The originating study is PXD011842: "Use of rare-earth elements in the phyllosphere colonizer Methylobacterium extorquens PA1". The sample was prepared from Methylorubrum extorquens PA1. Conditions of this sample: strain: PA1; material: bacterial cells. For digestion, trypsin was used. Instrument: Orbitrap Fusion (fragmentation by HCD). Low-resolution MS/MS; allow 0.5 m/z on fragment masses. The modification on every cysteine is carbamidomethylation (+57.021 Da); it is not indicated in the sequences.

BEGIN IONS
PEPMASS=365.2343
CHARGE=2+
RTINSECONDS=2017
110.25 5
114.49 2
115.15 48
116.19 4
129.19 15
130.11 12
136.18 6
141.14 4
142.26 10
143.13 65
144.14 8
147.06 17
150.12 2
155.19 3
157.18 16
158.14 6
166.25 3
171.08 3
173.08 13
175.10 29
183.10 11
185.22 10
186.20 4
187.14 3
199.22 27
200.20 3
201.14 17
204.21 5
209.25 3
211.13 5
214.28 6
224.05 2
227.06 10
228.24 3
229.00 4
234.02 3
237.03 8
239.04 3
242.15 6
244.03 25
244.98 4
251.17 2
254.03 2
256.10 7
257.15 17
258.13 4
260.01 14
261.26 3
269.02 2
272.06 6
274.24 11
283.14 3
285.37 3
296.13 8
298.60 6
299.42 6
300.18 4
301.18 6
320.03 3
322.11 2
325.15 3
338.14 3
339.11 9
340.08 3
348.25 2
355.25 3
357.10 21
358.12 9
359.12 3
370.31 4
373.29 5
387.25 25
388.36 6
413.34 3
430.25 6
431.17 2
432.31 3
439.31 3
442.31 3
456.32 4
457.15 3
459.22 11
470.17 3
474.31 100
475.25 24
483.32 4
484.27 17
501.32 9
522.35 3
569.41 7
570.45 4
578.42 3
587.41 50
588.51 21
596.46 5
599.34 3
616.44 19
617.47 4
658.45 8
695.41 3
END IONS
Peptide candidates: {"AALSIVR": "99%"}
Theoretical neutral mass: 728.4545 Da; Error: -0.6 ppm; Backbone bonds with an ion: 6 of 6; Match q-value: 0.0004; Precursor neutral mass: 728.454 Da
Interpreted peaks: [(175.10, "y1"), (274.24, "y2"), (387.25, "y3"), (474.31, "y4"), (587.41, "y5"), (658.45, "y6"), (143.13, "b2"), (157.18, "y1-H2O"), (257.15, "y2-NH3"), (569.41, "y5-H2O"), (115.15, "a2"), (388.36, "y3 isotope"), (475.25, "y4 isotope"), (588.51, "y5 isotope")]